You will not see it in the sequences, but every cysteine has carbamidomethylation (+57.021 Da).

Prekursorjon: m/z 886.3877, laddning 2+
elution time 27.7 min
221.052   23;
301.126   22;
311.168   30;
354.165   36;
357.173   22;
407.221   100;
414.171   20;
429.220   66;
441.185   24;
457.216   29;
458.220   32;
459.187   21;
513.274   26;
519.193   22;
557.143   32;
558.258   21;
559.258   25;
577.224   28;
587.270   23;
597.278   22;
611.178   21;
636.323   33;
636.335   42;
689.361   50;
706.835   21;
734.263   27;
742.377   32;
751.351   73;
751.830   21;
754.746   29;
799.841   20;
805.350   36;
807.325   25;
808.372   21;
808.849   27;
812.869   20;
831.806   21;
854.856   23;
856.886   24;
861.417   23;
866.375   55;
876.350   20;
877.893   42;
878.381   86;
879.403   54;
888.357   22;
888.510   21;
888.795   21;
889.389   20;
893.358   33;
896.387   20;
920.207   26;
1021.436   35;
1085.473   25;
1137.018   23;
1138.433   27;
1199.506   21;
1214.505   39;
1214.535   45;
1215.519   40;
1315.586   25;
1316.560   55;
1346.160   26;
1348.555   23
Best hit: VGNWTGDYQDGTAPYK
Confidence in the match: favoured
Also possible: none
Marked peaks: 407.221 = y3 | 429.220 = a4 | 457.216 = b4 | 558.258 = b5 | 597.278 = b6-H2O | 636.335 = y6 | 751.351 = y7 | 799.841 = y14-NH3^2 | 861.417 = y8-H2O | 876.350 = b8-NH3 | 877.893 = precursor-NH3^2 | 1021.436 = b9 | 1214.535 = y11 | 1315.586 = y12 | 1348.555 = b13-NH3

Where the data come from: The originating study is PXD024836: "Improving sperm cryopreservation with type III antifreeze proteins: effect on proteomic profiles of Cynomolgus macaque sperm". Sample details: organism: Macaca fascicularis; material: sperm. Protease used: trypsin. Acquired on timsTOF Pro.